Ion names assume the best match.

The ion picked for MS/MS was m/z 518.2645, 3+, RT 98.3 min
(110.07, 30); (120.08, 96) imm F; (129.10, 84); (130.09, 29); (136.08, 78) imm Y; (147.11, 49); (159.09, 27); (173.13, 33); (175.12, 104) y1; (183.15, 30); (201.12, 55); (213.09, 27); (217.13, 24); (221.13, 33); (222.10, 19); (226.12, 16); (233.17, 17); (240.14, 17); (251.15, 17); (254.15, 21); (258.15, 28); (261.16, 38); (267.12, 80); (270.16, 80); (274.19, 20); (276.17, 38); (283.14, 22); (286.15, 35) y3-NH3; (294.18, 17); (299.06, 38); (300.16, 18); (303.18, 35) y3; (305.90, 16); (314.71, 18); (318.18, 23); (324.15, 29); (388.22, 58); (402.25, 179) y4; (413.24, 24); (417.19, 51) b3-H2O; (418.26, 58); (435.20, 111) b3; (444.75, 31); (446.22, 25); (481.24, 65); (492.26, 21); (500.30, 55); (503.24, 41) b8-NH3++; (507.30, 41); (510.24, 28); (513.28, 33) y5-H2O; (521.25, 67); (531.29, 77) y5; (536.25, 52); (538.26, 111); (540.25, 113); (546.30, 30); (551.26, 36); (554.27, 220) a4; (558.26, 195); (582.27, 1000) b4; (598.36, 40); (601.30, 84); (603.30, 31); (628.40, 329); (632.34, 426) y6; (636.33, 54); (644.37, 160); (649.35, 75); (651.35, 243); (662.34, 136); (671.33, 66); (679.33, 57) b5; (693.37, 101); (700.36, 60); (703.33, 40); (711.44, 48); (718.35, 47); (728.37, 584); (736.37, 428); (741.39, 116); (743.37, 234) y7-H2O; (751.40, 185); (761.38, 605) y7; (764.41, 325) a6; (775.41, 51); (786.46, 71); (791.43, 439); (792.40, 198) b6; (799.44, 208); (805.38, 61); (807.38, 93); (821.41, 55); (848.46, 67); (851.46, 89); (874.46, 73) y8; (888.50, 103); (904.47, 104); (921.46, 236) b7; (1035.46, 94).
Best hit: RDYFPIETEVGAR
Confidence: 99%
Alternative assignments: none found
Chemical formula: C69H105N19O22
Monoisotopic mass: 1551.7682 Da
Matched intensity: 40%
Bonds covered: 9 of 12
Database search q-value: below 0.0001
Protein: Bacterial alpha-2-macroglobulin MG10 domain-containing protein (BN1205_038390, B9QNR2)
Position in protein: 1664-1676
Organism: Toxoplasma gondii
Neutral mass: 1551.772 Da

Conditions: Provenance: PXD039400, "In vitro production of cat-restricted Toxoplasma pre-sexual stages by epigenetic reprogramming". The study's record names Homo sapiens and Toxoplasma gondii RH. The sample: strain: RH AP2XII-1 mAID / AP2XI-2 mAID; material: infected human foreskin fibroblast cells; genotype: AP2XII-1 and AP2XI-2 conditional double knockdown (auxin-inducible degron); treatment: indole-3-acetic acid (AP2 depletion); time: 48 h; medium: DMEM with 10% fetal bovine serum. The protease here was trypsin. Analysis was carried out on Q Exactive HF.